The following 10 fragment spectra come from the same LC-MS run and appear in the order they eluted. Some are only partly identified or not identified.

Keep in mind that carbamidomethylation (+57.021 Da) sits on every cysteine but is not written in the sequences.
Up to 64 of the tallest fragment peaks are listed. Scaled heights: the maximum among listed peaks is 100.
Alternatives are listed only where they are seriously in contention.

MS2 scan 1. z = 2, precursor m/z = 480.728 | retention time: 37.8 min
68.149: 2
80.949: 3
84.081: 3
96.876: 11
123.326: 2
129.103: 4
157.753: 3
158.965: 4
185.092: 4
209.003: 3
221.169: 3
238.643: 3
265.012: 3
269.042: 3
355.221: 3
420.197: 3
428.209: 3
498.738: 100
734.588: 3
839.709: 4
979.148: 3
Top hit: unidentified

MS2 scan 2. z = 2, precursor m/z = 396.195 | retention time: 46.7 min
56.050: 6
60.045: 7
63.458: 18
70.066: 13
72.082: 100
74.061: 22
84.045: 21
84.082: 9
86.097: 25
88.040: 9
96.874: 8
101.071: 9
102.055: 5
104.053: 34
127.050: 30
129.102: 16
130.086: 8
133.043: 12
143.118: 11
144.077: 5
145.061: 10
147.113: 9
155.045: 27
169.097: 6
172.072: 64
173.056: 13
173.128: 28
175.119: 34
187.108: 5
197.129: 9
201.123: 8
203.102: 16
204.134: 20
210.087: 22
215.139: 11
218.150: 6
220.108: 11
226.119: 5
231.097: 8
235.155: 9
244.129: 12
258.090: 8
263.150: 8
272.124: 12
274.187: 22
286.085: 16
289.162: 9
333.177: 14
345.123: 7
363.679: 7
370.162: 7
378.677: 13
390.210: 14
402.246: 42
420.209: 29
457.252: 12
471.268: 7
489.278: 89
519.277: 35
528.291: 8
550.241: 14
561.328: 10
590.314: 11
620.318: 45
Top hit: GNMSQVR - high, 85%
Monoisotopic mass: 790.3756 Da | Order taken from the database: G1-N2
Peak assignments:
56.050: 6 (unknown)
60.045: 7 (imm(S))
63.458: 18 (unknown)
70.066: 13 (unknown)
72.082: 100 (imm(V))
74.061: 22 (unknown)
84.045: 21 (imm(Q-NH3))
84.082: 9 (unknown)
86.097: 25 (unknown)
88.040: 9 (unknown)
96.874: 8 (unknown)
101.071: 9 (imm(Q))
102.055: 5 (unknown)
104.053: 34 (imm(M))
127.050: 30 (unknown)
129.102: 16 (unknown)
130.086: 8 (unknown)
133.043: 12 (unknown)
143.118: 11 (unknown)
144.077: 5 (a2)
145.061: 10 (unknown)
147.113: 9 (unknown)
155.045: 27 (b2-NH3)
169.097: 6 (unknown)
172.072: 64 (b2)
173.056: 13 (unknown)
173.128: 28 (unknown)
175.119: 34 (y1)
187.108: 5 (unknown)
197.129: 9 (unknown)
201.123: 8 (unknown)
203.102: 16 (unknown)
204.134: 20 (unknown)
210.087: 22 (unknown)
215.139: 11 (unknown)
218.150: 6 (unknown)
220.108: 11 (unknown)
226.119: 5 (unknown)
231.097: 8 (unknown)
235.155: 9 (unknown)
244.129: 12 (unknown)
258.090: 8 (unknown)
263.150: 8 (unknown)
272.124: 12 (unknown)
274.187: 22 (y2)
286.085: 16 (b3-NH3)
289.162: 9 (unknown)
333.177: 14 (unknown)
345.123: 7 (unknown)
363.679: 7 (unknown)
370.162: 7 (unknown)
378.677: 13 (unknown)
390.210: 14 (unknown)
402.246: 42 (y3)
420.209: 29 (unknown)
457.252: 12 (unknown)
471.268: 7 (y4-H2O)
489.278: 89 (y4)
519.277: 35 (unknown)
528.291: 8 (unknown)
550.241: 14 (unknown)
561.328: 10 (unknown)
590.314: 11 (unknown)
620.318: 45 (y5)

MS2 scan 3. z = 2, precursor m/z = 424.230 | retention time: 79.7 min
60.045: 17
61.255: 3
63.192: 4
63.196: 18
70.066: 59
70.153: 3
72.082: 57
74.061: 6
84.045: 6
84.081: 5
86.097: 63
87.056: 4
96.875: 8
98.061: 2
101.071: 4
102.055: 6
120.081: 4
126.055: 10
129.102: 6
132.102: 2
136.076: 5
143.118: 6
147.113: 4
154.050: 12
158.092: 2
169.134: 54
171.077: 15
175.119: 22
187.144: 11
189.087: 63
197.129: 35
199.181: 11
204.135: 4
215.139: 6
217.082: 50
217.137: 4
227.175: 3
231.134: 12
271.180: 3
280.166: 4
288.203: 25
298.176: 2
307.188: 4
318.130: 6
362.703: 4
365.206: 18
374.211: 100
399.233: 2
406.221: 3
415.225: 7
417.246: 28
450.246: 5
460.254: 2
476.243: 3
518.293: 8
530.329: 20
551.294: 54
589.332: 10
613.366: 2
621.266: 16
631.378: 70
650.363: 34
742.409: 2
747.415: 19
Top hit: SETIELR - high, 85%
Monoisotopic mass: 846.4447 Da | Order taken from the database: S1-E2
Peak assignments:
60.045: 17 (a1)
61.255: 3 (unknown)
63.192: 4 (unknown)
63.196: 18 (unknown)
70.066: 59 (unknown)
70.153: 3 (unknown)
72.082: 57 (unknown)
74.061: 6 (imm(T))
84.045: 6 (imm(E-H2O))
84.081: 5 (unknown)
86.097: 63 (imm(L/I))
87.056: 4 (unknown)
96.875: 8 (unknown)
98.061: 2 (unknown)
101.071: 4 (unknown)
102.055: 6 (imm(E))
120.081: 4 (unknown)
126.055: 10 (unknown)
129.102: 6 (unknown)
132.102: 2 (unknown)
136.076: 5 (unknown)
143.118: 6 (unknown)
147.113: 4 (unknown)
154.050: 12 (unknown)
158.092: 2 (y1-NH3)
169.134: 54 (unknown)
171.077: 15 (unknown)
175.119: 22 (y1)
187.144: 11 (unknown)
189.087: 63 (a2)
197.129: 35 (unknown)
199.181: 11 (unknown)
204.135: 4 (unknown)
215.139: 6 (unknown)
217.082: 50 (b2)
217.137: 4 (unknown)
227.175: 3 (unknown)
231.134: 12 (unknown)
271.180: 3 (y2-NH3)
280.166: 4 (unknown)
288.203: 25 (y2)
298.176: 2 (unknown)
307.188: 4 (y5-H2O^2+)
318.130: 6 (b3)
362.703: 4 (unknown)
365.206: 18 (unknown)
374.211: 100 (unknown)
399.233: 2 (y3-H2O)
406.221: 3 (unknown)
415.225: 7 (precursor-H2O^2+)
417.246: 28 (y3)
450.246: 5 (unknown)
460.254: 2 (unknown)
476.243: 3 (unknown)
518.293: 8 (unknown)
530.329: 20 (y4)
551.294: 54 (unknown)
589.332: 10 (unknown)
613.366: 2 (y5-H2O)
621.266: 16 (unknown)
631.378: 70 (y5)
650.363: 34 (unknown)
742.409: 2 (y6-H2O)
747.415: 19 (unknown)
Likely interfering peptide: VPVTQFR/2 at m/z 423.75, with 197.129 b2, 450.246 y3, 551.294 y4, 650.363 y5, 747.415 y6

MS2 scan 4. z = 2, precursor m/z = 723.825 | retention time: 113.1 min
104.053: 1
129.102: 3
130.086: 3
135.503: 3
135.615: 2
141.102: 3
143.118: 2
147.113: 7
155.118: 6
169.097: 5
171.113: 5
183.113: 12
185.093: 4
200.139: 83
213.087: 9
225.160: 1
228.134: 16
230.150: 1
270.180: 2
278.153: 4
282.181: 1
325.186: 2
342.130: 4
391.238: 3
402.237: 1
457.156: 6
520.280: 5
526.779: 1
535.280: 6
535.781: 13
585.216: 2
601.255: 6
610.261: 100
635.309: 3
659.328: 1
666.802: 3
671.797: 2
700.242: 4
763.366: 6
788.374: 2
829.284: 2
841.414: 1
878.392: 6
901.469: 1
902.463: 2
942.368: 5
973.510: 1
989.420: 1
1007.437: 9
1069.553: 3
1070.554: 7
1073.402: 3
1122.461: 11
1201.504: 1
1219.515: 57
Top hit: unknown

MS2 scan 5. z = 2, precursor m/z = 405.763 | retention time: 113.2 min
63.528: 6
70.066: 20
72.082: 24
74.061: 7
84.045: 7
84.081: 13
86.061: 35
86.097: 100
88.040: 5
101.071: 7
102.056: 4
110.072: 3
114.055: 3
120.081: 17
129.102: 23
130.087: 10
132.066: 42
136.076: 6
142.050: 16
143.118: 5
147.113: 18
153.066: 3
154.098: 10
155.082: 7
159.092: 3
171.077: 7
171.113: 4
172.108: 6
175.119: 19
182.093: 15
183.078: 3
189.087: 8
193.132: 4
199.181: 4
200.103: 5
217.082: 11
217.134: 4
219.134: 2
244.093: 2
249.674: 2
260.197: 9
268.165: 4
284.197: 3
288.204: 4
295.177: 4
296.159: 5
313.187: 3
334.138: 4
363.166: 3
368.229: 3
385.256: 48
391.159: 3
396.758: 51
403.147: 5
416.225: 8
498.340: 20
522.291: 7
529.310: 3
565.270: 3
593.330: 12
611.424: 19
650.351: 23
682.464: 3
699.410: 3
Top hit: LAQIPLR - very low, 30%; or AGALLPLR - very low, 20%; or AGALPLLR - very low, 5%
Peak assignments, taking the likeliest candidate:
63.528: 6 (unknown)
70.066: 20 (imm(P))
72.082: 24 (unknown)
74.061: 7 (unknown)
84.045: 7 (imm(Q-NH3))
84.081: 13 (unknown)
86.061: 35 (unknown)
86.097: 100 (imm(L/I))
88.040: 5 (unknown)
101.071: 7 (imm(Q))
102.056: 4 (unknown)
110.072: 3 (unknown)
114.055: 3 (unknown)
120.081: 17 (unknown)
129.102: 23 (unknown)
130.087: 10 (unknown)
132.066: 42 (unknown)
136.076: 6 (unknown)
142.050: 16 (unknown)
143.118: 5 (unknown)
147.113: 18 (unknown)
153.066: 3 (unknown)
154.098: 10 (unknown)
155.082: 7 (unknown)
159.092: 3 (unknown)
171.077: 7 (unknown)
171.113: 4 (unknown)
172.108: 6 (unknown)
175.119: 19 (y1)
182.093: 15 (unknown)
183.078: 3 (unknown)
189.087: 8 (unknown)
193.132: 4 (unknown)
199.181: 4 (unknown)
200.103: 5 (unknown)
217.082: 11 (unknown)
217.134: 4 (unknown)
219.134: 2 (unknown)
244.093: 2 (unknown)
249.674: 2 (y4^2+)
260.197: 9 (unknown)
268.165: 4 (unknown)
284.197: 3 (unknown)
288.204: 4 (y2)
295.177: 4 (b3-H2O)
296.159: 5 (b3-NH3)
313.187: 3 (b3)
334.138: 4 (unknown)
363.166: 3 (unknown)
368.229: 3 (y3-NH3)
385.256: 48 (y3)
391.159: 3 (unknown)
396.758: 51 (precursor-H2O^2+)
403.147: 5 (unknown)
416.225: 8 (unknown)
498.340: 20 (y4)
522.291: 7 (unknown)
529.310: 3 (unknown)
565.270: 3 (unknown)
593.330: 12 (unknown)
611.424: 19 (unknown)
650.351: 23 (unknown)
682.464: 3 (unknown)
699.410: 3 (unknown)
Likely interfering peptide: IGLLPGSR/2 at m/z 406.75, with 171.113 b2, 284.197 b3, 416.225 y4, 529.310 y5, 699.410 y7

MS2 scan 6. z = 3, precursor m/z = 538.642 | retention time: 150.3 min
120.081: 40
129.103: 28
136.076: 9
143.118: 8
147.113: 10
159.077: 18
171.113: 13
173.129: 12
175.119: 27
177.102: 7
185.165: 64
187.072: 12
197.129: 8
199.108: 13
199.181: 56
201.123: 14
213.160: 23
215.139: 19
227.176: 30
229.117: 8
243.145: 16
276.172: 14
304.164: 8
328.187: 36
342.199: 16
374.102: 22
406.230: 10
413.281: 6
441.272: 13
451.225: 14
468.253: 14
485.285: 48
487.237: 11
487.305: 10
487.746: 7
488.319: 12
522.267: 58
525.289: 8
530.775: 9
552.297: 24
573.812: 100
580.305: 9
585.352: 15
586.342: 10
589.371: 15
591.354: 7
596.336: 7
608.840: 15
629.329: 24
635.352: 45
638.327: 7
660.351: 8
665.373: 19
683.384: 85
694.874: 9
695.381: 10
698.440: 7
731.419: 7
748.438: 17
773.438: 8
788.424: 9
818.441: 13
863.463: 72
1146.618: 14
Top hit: VKDLFQSLPTPAAAR - moderate, 80%
Peak assignments:
120.081: 40 (imm(F))
129.103: 28 (unknown)
136.076: 9 (unknown)
143.118: 8 (unknown)
147.113: 10 (unknown)
159.077: 18 (unknown)
171.113: 13 (unknown)
173.129: 12 (unknown)
175.119: 27 (y1)
177.102: 7 (unknown)
185.165: 64 (unknown)
187.072: 12 (unknown)
197.129: 8 (unknown)
199.108: 13 (unknown)
199.181: 56 (unknown)
201.123: 14 (unknown)
213.160: 23 (unknown)
215.139: 19 (unknown)
227.176: 30 (unknown)
229.117: 8 (unknown)
243.145: 16 (y5^2+)
276.172: 14 (unknown)
304.164: 8 (unknown)
328.187: 36 (unknown)
342.199: 16 (y7^2+)
374.102: 22 (unknown)
406.230: 10 (unknown)
413.281: 6 (unknown)
441.272: 13 (unknown)
451.225: 14 (unknown)
468.253: 14 (y5-NH3)
485.285: 48 (y5)
487.237: 11 (unknown)
487.305: 10 (unknown)
487.746: 7 (unknown)
488.319: 12 (unknown)
522.267: 58 (unknown)
525.289: 8 (unknown)
530.775: 9 (unknown)
552.297: 24 (unknown)
573.812: 100 (unknown)
580.305: 9 (unknown)
585.352: 15 (unknown)
586.342: 10 (y6)
589.371: 15 (unknown)
591.354: 7 (unknown)
596.336: 7 (unknown)
608.840: 15 (unknown)
629.329: 24 (unknown)
635.352: 45 (unknown)
638.327: 7 (unknown)
660.351: 8 (unknown)
665.373: 19 (y7-H2O)
683.384: 85 (y7)
694.874: 9 (unknown)
695.381: 10 (unknown)
698.440: 7 (unknown)
731.419: 7 (b6)
748.438: 17 (unknown)
773.438: 8 (unknown)
788.424: 9 (unknown)
818.441: 13 (b7)
863.463: 72 (unknown)
1146.618: 14 (unknown)

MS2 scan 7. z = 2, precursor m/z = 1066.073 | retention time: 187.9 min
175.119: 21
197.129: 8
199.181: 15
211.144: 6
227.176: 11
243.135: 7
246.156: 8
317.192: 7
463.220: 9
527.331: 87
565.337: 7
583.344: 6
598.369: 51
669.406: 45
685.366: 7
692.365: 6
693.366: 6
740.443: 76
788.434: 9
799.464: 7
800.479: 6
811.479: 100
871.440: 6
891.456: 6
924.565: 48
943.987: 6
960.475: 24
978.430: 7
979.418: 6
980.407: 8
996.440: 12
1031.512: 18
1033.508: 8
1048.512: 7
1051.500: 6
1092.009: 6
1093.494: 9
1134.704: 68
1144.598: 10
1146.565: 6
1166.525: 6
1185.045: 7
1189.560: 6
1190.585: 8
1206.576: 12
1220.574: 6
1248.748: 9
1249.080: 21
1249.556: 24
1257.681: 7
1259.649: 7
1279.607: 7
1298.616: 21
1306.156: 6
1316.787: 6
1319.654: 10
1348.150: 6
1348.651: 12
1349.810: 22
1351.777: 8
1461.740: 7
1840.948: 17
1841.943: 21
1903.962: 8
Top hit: unidentified

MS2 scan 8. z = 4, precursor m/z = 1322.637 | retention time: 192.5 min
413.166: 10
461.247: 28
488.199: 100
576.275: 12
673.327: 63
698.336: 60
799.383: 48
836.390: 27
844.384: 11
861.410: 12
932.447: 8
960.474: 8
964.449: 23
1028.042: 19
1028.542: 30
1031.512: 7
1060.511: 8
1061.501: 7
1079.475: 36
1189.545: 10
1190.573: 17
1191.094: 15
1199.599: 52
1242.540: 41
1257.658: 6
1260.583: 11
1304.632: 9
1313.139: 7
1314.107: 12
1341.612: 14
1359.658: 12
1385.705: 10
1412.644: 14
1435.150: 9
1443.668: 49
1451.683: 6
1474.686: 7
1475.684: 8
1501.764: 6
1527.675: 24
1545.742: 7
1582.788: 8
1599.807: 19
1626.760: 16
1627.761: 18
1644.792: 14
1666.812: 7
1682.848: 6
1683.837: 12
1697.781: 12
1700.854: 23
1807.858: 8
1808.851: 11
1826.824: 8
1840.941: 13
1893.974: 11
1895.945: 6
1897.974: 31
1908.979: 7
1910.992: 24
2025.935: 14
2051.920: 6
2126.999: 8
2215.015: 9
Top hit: no reliable match

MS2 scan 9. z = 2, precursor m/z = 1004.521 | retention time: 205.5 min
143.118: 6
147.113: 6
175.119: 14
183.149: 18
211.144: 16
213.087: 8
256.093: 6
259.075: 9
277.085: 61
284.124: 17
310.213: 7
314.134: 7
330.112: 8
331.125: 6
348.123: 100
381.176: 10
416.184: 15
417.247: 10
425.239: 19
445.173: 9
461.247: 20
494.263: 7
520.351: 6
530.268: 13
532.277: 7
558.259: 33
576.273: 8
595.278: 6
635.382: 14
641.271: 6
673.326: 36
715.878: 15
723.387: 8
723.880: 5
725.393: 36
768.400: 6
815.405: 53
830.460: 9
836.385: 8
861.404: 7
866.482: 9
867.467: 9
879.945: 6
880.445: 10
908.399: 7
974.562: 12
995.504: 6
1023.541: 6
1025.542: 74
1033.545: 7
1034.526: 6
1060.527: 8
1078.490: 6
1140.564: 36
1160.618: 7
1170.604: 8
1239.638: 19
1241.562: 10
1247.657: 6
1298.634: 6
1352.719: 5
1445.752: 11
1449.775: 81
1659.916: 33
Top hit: unassigned

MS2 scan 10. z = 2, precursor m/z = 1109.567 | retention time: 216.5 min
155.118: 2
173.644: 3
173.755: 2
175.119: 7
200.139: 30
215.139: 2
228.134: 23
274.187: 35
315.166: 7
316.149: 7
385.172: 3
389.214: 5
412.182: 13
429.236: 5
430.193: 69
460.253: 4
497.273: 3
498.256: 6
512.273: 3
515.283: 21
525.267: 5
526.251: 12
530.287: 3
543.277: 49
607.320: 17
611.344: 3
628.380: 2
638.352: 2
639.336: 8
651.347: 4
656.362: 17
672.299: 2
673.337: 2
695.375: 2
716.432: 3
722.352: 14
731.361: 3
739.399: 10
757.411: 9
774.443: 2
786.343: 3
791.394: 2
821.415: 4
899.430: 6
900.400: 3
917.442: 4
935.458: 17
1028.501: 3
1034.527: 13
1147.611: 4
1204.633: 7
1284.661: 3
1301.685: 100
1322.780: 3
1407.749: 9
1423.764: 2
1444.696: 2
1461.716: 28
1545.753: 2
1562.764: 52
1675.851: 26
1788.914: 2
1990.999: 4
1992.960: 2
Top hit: unknown

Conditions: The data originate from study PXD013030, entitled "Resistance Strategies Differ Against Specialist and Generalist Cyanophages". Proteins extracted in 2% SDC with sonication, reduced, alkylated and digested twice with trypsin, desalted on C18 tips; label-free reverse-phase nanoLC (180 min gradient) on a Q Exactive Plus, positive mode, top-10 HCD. The sample: organism: Synechococcus; treatment: cyanophage infection. Digest: trypsin. Precursors were fragmented using HCD.